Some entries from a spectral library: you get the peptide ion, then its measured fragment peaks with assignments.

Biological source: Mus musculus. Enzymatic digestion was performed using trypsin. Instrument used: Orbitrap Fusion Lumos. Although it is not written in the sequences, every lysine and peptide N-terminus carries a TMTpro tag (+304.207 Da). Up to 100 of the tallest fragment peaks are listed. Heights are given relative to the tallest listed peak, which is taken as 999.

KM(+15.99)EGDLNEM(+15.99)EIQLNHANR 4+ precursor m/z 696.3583
110.071 : 127 (imm(H))
111.517 : 41
114.301 : 52
114.732 : 50
138.792 : 51
175.119 : 215 (y1)
185.546 : 78
192.868 : 65
197.128 : 122
218.555 : 67
230.170 : 178
242.148 : 81 (int. IQ)
244.319 : 69
256.417 : 64
259.075 : 71 (int. M(+15.99)E-H2O)
277.085 : 175 (int. M(+15.99)E)
289.162 : 143 (y2)
305.215 : 138 (intact tag)
321.210 : 91
323.226 : 75
360.199 : 291 (y3)
369.262 : 128 (b1++)
388.286 : 75
406.261 : 108
409.699 : 85
419.468 : 70
426.230 : 111
444.747 : 91
448.012 : 70
451.323 : 89
497.258 : 369 (y4)
503.814 : 98
594.273 : 108 (y5-NH3)
597.327 : 89
611.301 : 582 (y5)
620.318 : 137
628.070 : 85
651.399 : 123
652.399 : 594
664.419 : 124
676.601 : 88
678.391 : 645
724.385 : 788 (y6)
777.483 : 140
794.433 : 104
827.096 : 92
834.433 : 200
835.420 : 244 (y7-NH3)
849.099 : 164
852.444 : 999 (y7)
877.446 : 177
877.952 : 361
890.501 : 201
932.493 : 117
942.030 : 75
965.526 : 380 (y8)
1094.568 : 327 (y9)
1121.645 : 424 (b5-CH4SO)
1177.604 : 142 (y10-CH4SO)
1185.643 : 868 (b5)
1234.729 : 252 (b6-CH4SO)
1298.728 : 427 (b6)
1348.774 : 289 (b7-CH4SO)
1412.768 : 628 (b7)
1477.817 : 242 (b8-CH4SO)
1541.814 : 779 (b8)
1624.853 : 184 (b9-CH4SO)
1689.865 : 232
1736.862 : 83
1817.895 : 224 (b10)
2655.405 : 105
ID confidence: almost certain, 99%

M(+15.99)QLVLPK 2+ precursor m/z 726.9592
175.118 : 12
230.170 : 136
232.176 : 36
248.193 : 10
276.216 : 38
304.231 : 15
305.214 : 179 (intact tag)
309.156 : 12
341.218 : 20 (int. QLV)
360.256 : 23
373.154 : 12
387.237 : 17
388.251 : 82
388.288 : 32
390.303 : 123
391.247 : 13
408.224 : 14
418.298 : 306
451.319 : 247 (y1)
452.250 : 88 (b1)
462.299 : 22
472.222 : 15
488.315 : 23
506.350 : 98
516.310 : 113 (b2-CH4SO)
521.309 : 14
522.353 : 10
530.362 : 32 (y2-H2O)
533.325 : 17
547.365 : 23
548.372 : 999 (y2)
552.312 : 13 (a2)
564.404 : 80
580.308 : 96 (b2)
601.398 : 46
621.354 : 17
624.403 : 13
629.394 : 205 (b3-CH4SO)
643.445 : 12 (y3-H2O)
661.456 : 278 (y3)
663.402 : 10
665.396 : 38 (a3)
674.450 : 12
680.412 : 10
693.392 : 152 (b3)
700.467 : 52
734.510 : 12
756.487 : 11
760.524 : 92 (y4)
764.465 : 32 (a4)
791.531 : 42
792.461 : 224 (b4)
811.482 : 13
813.551 : 26
816.503 : 18
824.514 : 11
825.516 : 27
832.473 : 14
841.546 : 361 (b5-CH4SO)
873.609 : 35 (y5)
877.549 : 14 (a5)
905.544 : 184 (b5)
931.544 : 11
938.594 : 21 (b6-CH4SO)
971.620 : 214
984.642 : 15 (y6-NH3)
1001.663 : 38 (y6)
1020.597 : 10
1035.617 : 88
1084.703 : 27
1143.723 : 10
1156.740 : 18
1159.749 : 27
1210.762 : 11
1223.758 : 12
1227.775 : 101
1228.776 : 228
1291.771 : 43
1292.772 : 98
1303.859 : 100
1318.837 : 39
1370.904 : 20
1388.911 : 868
1437.887 : 28
ID confidence: almost certain, 99%

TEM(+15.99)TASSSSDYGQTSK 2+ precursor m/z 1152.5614
112.117 : 39
122.153 : 45
136.253 : 49
136.959 : 50
141.678 : 50
145.709 : 58
149.196 : 54
149.205 : 82
149.223 : 121
154.178 : 53
162.077 : 63
172.584 : 67
174.490 : 68
194.006 : 59
230.170 : 464
233.180 : 91
301.692 : 69
305.214 : 325 (intact tag)
323.225 : 85
326.736 : 60
358.158 : 63
362.238 : 73
378.268 : 151 (a1)
388.289 : 119
406.263 : 407 (b1)
451.320 : 447 (y1)
454.681 : 68
462.948 : 70
507.310 : 245 (a2)
535.306 : 585 (b2)
538.352 : 617 (y2)
618.344 : 170 (b3-CH4SO)
639.401 : 567 (y3)
665.378 : 77
682.342 : 133 (b3)
691.396 : 107
719.393 : 229 (b4-CH4SO)
762.434 : 108
767.459 : 129 (y4)
790.425 : 240 (b5-CH4SO)
819.542 : 98
824.480 : 532 (y5)
854.421 : 123 (b5)
859.439 : 74
877.459 : 143 (b6-CH4SO)
936.498 : 72
941.454 : 144 (b6)
946.480 : 151
960.309 : 67
964.490 : 178 (b7-CH4SO)
987.544 : 728 (y6)
1010.480 : 79 (b7-H2O)
1051.517 : 135 (b8-CH4SO)
1078.039 : 107
1101.987 : 76
1102.563 : 119 (y7)
1138.556 : 83 (b9-CH4SO)
1138.693 : 77
1189.601 : 225 (y8)
1253.584 : 480 (b10-CH4SO)
1276.635 : 203 (y9)
1317.578 : 122 (b10)
1363.668 : 191 (y10)
1416.649 : 180 (b11-CH4SO)
1450.693 : 128 (y11)
1473.675 : 128 (b12-CH4SO)
1521.736 : 259 (y12)
1602.754 : 73
1622.779 : 98 (y13)
1727.738 : 90
2222.107 : 137
2240.114 : 999
ID confidence: almost certain, 99%